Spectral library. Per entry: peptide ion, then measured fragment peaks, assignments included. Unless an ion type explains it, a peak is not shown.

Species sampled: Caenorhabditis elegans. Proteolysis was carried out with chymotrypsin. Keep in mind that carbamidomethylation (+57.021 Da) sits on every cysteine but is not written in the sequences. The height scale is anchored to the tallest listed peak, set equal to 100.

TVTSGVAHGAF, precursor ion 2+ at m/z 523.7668
110.07 5 H immonium
161.09 2 int(TS-CO)
166.09 4 y(1)
173.13 100 a(2)
181.11 2 int(AH-CO)
189.09 2 int(TS)
195.09 4 int(HG)
201.12 23 b(2)
209.10 5 int(AH)
266.13 6 int(AHG)
302.17 3 b(3)
365.19 3 int(GVAH)
413.19 2 y(4)-H2O
431.20 24 y(4)
502.24 10 y(5)
658.33 8 y(7)
745.36 7 y(8)
792.40 2 b(9)-H2O
828.40 3 y(9)-H2O
846.41 18 y(9)
ID confidence: 99%

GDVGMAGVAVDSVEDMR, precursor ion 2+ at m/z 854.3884
228.13 11 int(AGV)
272.12 12 b(3)
306.16 70 y(2)
329.15 12 b(4)
736.33 57 y(6)
851.36 27 y(7)
950.43 14 y(8)
1021.46 100 y(9)
1120.53 24 y(10)
1177.55 81 y(11)
1248.59 73 y(12)
ID confidence: 99%

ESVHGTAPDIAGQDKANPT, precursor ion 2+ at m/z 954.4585
195.09 30 int(HG)
217.12 100 y(2)
244.13 24 int(DK)
367.17 20 int(HGTA)
425.22 31 a(4)
435.20 26 b(4)-H2O
453.21 54 b(4)
482.24 29 a(5)
492.22 22 b(5)-H2O
510.23 31 b(5)
593.27 47 b(6)-H2O
611.28 43 b(6)
664.31 88 b(7)-H2O
682.32 61 b(7)
780.38 27 b(16)-H2O++
846.40 19 b(17)++
876.39 32 b(9)-H2O
894.40 56 b(9)
1007.48 35 b(10)
1078.52 31 b(11)
1226.60 41 y(12)
1263.60 18 b(13)
1360.61 18 b(14)-H2O
1378.62 30 b(14)
1455.70 18 y(15)
ID confidence: 99%